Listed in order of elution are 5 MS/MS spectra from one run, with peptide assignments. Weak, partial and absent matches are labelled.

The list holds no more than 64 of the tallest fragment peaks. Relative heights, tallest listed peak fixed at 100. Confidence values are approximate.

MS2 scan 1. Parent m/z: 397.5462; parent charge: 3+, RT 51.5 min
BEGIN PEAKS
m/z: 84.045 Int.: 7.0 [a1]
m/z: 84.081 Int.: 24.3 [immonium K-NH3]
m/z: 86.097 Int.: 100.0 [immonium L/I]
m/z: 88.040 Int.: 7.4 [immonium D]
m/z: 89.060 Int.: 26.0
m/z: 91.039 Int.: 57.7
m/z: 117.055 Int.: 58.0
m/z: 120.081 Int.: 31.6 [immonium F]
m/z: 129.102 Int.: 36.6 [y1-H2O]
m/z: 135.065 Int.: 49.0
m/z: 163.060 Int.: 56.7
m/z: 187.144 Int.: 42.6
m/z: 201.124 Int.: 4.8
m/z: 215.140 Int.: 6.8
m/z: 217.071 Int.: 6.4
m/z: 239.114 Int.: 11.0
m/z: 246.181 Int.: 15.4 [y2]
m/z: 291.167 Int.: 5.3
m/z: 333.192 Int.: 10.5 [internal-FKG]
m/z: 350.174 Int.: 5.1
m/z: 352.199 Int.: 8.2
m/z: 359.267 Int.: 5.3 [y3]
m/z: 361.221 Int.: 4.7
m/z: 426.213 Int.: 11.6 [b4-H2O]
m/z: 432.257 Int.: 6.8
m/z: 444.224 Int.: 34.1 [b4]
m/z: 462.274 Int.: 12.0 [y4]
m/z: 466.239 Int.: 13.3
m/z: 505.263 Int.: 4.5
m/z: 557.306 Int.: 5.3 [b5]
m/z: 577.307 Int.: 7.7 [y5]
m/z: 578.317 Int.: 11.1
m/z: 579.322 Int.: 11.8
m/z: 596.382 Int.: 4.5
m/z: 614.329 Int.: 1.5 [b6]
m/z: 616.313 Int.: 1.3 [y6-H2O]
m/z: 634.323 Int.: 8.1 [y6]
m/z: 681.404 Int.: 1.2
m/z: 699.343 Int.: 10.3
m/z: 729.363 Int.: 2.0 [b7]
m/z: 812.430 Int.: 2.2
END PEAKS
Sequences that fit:
#1 [Glu->pyro-Glu]-EFKGLGDCLVK (prob. 65%)

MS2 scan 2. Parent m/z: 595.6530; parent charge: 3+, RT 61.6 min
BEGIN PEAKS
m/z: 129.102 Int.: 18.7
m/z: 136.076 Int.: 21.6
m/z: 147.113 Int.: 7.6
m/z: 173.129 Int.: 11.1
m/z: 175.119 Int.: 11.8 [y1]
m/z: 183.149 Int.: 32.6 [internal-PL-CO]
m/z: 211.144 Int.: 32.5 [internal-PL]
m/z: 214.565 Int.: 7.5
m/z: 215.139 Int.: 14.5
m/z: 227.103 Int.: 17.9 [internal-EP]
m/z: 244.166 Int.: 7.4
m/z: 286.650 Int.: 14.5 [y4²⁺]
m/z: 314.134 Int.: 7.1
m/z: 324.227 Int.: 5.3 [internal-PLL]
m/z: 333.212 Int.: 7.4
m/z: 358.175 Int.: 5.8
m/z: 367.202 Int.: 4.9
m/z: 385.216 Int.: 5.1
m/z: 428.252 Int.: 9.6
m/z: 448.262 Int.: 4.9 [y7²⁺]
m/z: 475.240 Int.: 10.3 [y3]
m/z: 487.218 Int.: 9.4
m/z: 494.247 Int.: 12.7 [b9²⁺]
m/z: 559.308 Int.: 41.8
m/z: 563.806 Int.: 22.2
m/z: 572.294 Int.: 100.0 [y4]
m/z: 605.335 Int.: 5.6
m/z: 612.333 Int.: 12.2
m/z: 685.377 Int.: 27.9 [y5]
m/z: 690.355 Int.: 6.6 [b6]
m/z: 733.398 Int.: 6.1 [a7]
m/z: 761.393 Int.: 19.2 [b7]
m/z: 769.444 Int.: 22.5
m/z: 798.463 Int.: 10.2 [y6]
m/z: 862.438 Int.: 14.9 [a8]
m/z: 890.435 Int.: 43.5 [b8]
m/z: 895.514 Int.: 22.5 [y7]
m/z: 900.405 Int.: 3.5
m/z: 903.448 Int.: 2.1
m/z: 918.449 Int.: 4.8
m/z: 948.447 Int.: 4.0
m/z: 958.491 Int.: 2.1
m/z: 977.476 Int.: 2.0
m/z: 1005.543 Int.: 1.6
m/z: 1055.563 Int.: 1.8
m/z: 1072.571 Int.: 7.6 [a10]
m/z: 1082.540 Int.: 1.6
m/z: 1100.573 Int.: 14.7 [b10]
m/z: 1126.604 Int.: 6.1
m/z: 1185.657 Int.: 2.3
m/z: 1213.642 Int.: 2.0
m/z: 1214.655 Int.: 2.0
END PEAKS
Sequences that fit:
#1 FER[Methyl]SVGAEPLLPWNR (prob. 75%)
#2 FE[Methyl]RSVGAEPLLPWNR (prob. 15%)

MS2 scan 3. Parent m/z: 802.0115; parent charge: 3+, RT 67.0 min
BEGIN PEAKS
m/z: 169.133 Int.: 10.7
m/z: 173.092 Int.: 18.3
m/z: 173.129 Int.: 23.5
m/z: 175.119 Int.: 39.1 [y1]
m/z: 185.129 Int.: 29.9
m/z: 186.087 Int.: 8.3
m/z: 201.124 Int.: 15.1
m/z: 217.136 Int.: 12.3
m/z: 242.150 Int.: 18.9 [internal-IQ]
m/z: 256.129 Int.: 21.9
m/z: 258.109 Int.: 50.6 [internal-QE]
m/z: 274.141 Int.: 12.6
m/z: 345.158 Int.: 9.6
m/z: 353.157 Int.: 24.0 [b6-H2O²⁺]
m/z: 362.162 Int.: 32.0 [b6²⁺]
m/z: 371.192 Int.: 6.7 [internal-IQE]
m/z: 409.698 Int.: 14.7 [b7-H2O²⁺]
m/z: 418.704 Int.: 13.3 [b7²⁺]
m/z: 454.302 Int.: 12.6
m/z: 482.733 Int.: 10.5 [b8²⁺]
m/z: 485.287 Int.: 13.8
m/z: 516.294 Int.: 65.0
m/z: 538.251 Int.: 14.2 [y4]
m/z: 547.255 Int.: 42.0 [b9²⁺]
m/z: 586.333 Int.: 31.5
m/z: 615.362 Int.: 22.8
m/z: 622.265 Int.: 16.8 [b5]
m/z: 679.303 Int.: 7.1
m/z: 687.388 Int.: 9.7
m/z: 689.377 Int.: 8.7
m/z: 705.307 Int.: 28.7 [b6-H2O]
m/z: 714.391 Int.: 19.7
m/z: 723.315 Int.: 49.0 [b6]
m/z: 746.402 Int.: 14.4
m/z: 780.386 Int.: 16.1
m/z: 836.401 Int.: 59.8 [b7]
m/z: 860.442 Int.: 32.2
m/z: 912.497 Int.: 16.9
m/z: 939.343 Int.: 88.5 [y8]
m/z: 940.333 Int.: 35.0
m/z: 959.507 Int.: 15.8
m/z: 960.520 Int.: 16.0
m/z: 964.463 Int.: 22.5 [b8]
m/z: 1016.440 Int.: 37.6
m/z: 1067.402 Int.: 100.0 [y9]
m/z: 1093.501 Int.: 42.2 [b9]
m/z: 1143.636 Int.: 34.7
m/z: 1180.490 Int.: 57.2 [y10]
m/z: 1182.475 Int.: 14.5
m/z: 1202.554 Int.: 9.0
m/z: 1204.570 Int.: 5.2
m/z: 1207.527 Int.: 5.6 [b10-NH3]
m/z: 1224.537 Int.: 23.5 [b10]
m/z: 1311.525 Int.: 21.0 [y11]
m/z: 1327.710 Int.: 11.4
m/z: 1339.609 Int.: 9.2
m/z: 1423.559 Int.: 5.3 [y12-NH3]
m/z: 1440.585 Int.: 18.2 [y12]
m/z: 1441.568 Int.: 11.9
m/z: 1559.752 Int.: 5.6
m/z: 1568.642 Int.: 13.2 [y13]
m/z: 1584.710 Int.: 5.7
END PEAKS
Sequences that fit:
#1 HQNQNTIQEMLQNCS[Dehydrated]DCLM[Oxidation]R (prob. 45%)
#2 HQNQNTIQEMLQNCSD[Dehydrated]CLM[Oxidation]R (prob. 40%)

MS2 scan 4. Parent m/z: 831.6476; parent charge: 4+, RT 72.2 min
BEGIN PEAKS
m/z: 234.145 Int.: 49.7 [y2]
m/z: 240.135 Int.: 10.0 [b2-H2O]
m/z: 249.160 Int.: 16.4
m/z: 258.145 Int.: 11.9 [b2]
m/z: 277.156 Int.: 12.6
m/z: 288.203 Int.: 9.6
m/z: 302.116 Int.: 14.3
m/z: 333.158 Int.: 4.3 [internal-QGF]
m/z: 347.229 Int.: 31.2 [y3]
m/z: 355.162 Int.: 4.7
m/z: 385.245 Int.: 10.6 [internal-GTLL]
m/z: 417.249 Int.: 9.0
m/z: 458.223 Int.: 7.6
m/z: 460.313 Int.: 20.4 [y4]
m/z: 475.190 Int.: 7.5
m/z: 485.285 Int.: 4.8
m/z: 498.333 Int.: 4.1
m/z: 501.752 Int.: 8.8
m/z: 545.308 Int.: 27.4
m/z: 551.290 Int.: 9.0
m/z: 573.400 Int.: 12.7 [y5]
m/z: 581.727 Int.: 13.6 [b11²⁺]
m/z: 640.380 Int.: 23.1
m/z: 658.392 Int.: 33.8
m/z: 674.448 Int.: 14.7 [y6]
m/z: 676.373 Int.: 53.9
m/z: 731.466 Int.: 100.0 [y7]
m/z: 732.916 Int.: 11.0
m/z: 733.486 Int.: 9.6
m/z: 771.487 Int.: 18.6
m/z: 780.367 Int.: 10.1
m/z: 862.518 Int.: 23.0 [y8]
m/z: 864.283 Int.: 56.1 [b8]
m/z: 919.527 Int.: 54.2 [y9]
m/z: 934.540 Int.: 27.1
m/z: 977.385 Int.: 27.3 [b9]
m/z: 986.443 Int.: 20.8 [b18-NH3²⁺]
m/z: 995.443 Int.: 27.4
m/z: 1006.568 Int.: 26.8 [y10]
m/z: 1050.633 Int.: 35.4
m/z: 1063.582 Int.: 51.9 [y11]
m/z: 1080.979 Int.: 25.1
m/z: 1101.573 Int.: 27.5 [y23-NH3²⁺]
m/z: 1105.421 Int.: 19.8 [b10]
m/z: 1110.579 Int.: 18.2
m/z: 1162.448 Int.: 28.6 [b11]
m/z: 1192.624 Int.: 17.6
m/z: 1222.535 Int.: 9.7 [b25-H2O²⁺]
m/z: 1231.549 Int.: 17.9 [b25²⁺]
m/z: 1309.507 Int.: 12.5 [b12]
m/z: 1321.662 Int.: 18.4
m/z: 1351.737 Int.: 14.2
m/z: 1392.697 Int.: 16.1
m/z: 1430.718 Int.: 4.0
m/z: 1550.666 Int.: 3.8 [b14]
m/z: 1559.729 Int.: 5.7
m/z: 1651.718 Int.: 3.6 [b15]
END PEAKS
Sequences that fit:
#1 KESE[Dehydrated]SCDCLQGFQLTHSLGGGTGSGMGTLLISK (prob. 25%)
#2 KES[Dehydrated]ESCDCLQGFQLTHSLGGGTGSGMGTLLISK (prob. 20%)
#3 KESES[Dehydrated]CDCLQGFQLTHSLGGGTGSGMGTLLISK (prob. 20%)
#4 KESESCD[Dehydrated]CLQGFQLTHSLGGGTGSGMGTLLISK (prob. 20%)

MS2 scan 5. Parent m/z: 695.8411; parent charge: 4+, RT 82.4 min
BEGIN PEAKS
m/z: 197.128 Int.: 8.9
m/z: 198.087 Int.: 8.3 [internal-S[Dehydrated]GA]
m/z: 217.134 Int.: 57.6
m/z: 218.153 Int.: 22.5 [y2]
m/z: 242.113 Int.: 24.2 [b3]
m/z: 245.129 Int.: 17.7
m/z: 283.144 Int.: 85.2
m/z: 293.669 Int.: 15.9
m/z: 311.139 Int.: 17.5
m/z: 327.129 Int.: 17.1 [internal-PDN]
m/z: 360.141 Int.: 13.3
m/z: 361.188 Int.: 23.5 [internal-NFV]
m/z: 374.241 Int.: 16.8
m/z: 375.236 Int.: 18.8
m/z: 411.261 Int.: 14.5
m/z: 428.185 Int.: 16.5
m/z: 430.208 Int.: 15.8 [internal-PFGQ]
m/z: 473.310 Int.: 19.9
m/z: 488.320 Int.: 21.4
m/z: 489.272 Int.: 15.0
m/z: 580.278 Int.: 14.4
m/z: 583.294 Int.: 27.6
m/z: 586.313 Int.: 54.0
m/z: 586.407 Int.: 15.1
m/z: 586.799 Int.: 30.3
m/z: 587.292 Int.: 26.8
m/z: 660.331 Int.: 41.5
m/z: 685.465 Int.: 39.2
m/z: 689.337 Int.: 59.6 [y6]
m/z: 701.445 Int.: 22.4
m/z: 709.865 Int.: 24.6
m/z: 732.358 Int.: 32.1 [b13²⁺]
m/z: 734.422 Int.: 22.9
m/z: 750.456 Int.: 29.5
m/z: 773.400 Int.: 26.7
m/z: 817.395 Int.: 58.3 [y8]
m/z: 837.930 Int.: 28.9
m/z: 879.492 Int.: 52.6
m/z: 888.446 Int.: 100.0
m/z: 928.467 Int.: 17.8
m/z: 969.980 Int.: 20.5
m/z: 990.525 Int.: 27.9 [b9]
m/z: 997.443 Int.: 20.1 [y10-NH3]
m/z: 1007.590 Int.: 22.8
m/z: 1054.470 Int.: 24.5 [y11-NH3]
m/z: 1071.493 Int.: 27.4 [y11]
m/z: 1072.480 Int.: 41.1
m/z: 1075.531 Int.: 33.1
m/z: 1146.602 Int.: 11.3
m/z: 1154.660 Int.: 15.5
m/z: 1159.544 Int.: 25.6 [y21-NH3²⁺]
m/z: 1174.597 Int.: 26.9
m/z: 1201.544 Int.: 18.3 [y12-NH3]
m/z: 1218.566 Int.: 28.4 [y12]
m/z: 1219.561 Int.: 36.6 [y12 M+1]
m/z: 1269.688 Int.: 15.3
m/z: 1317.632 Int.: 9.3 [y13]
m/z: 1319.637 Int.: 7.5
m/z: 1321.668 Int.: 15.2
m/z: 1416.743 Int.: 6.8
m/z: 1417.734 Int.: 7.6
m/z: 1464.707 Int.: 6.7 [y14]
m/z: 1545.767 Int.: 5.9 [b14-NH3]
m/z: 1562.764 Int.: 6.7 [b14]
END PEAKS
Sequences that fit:
#1 SGPFGQIFRPDNFVFGQS[Dehydrated]GAGNNWAK (prob. 40%)

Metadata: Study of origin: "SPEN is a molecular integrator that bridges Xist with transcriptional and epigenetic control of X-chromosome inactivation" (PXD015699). Species sampled: Mus musculus. The study asks how the Xist-binding protein SPEN mediates gene silencing during X-chromosome loss of activity in mouse embryos and embryonic stem cells. Proteomics after GFP-trap pull-down from nuclear extracts was used to identify protein partners of SPEN's SPOC domain. Sample details: material: nuclear extract; extract: GFP-trap immunoprecipitate. Enzyme used for proteolysis: trypsin. Instrument: Q Exactive HF-X, HCD.